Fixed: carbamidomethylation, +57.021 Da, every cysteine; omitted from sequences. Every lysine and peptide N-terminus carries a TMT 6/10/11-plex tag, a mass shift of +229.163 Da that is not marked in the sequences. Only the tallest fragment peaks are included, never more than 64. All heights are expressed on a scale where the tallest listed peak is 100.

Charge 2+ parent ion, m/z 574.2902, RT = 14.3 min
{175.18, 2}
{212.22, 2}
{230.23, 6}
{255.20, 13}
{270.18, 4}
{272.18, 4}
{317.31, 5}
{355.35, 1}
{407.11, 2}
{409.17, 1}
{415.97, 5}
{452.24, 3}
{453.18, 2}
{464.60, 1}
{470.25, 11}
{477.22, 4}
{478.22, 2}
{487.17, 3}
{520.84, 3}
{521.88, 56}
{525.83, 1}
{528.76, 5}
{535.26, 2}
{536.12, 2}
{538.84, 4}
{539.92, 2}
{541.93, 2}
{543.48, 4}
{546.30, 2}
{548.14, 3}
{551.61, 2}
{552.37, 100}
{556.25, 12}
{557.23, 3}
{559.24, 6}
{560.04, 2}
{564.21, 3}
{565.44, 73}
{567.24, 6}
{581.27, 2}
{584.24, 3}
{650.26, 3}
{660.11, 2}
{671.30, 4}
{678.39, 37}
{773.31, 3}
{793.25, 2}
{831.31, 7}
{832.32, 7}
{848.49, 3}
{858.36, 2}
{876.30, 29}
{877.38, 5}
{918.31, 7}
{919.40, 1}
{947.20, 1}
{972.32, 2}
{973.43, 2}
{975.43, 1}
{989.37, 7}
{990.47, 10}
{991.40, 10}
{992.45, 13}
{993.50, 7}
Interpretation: SCSNPTPR
ID confidence: 0.99
Mods: only the fixed ones; Formula: C43[13C]4H79N14[15N]O16S; Calculated mass: 1146.5654 Da; Precursor error: +0.3 ppm; Matched intensity: 41%; Bond coverage: 6 of 7; Precursor neutral mass: 1146.566 Da
Marked peaks:
- y2-NH3, 255.20
- y2, 272.18
- b1, 317.31
- y4-H2O, 452.24
- y4, 470.25
- b2, 477.22
- b2 13C, 478.22
- b3-H2O, 546.30
- b3, 564.21
- parent-H2O++, 565.44
- y5-NH3, 567.24
- y5, 584.24
- a4, 650.26
- y6, 671.30
- b4, 678.39
- y7, 831.31
- b6-H2O, 858.36
- b6, 876.30
- b6 13C, 877.38
- b7, 973.43

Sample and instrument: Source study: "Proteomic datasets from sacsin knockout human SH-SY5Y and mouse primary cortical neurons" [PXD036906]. The sample comes from Mus musculus. Proteins were digested with trypsin. Spectra were acquired by CID fragmentation. Fragment m/z values are accurate only to about 0.5.